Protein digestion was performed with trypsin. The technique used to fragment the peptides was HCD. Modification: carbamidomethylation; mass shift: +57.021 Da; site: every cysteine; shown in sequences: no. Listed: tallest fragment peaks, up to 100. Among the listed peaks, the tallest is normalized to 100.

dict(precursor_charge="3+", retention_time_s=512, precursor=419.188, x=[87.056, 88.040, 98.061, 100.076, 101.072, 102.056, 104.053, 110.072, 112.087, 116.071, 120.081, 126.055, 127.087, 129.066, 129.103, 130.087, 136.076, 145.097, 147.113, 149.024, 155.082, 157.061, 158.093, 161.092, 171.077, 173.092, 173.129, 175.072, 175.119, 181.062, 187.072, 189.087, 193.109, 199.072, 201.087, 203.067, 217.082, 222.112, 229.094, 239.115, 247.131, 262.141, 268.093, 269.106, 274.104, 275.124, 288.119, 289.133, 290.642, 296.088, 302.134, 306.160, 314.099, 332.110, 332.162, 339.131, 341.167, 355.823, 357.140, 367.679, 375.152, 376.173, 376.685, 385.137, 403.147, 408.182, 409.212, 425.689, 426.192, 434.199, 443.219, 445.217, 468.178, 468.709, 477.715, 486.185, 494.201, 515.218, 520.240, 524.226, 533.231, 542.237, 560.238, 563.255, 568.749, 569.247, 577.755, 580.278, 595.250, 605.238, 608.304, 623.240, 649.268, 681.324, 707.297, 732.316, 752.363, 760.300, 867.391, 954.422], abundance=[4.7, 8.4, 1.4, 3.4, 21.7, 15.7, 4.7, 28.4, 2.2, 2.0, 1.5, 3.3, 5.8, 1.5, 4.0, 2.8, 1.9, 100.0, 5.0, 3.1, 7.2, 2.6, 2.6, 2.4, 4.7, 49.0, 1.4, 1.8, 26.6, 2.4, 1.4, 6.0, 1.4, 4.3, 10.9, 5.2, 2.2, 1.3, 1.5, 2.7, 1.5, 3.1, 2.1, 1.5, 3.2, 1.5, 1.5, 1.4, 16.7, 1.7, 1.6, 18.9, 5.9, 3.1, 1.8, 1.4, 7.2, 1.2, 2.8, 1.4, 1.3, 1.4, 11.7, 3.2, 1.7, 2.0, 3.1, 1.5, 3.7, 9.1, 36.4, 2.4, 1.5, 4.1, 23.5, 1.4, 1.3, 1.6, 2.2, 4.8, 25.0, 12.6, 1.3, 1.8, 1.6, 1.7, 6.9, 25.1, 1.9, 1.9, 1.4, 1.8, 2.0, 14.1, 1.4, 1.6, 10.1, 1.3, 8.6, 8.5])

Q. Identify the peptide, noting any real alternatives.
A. TAESDATHHMR
Match probability: 0.99
Other possibilities: n/a

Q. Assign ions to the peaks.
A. y1 = 175.119; y2 = 306.160; y3 = 443.219; y3++ = 222.112; y4 = 580.278; y4++ = 290.642; y5 = 681.324; y5++ = 341.167; y6 = 752.363; y6++ = 376.685; y7 = 867.391; y7++ = 434.199; y8 = 954.422; y8++ = 477.715; y9++ = 542.237; y10++ = 577.755; b2 = 173.092; b3 = 302.134; y1-NH3 = 158.093; y2-NH3 = 289.133; y3-NH3 = 426.192; y4-NH3 = 563.255; y5-H2O++ = 332.162; y6-H2O++ = 367.679; y7-NH3++ = 425.689; y8-H2O++ = 468.709; y9-H2O++ = 533.231; y10-H2O++ = 568.749; y10-NH3++ = 569.247; b2-H2O = 155.082; b5-H2O = 486.185; a2 = 145.097; int. SD-CO = 175.072; int. DA = 187.072; int. ES-CO = 189.087; int. ES-H2O = 199.072; int. AE = 201.087; int. SD = 203.067; int. ES = 217.082; int. TH = 239.115; int. HH-CO = 247.131; int. HM = 269.106; int. SDA = 274.104; int. HH = 275.124; int. AES = 288.119; int. ESD-H2O = 314.099; int. ESD = 332.110; int. SDAT = 375.152; int. THH = 376.173; int. AESD = 403.147; Imm-D = 88.040; Imm-E = 102.056; Imm-M = 104.053; Imm-H = 110.072; Imm-R-NH3 = 112.087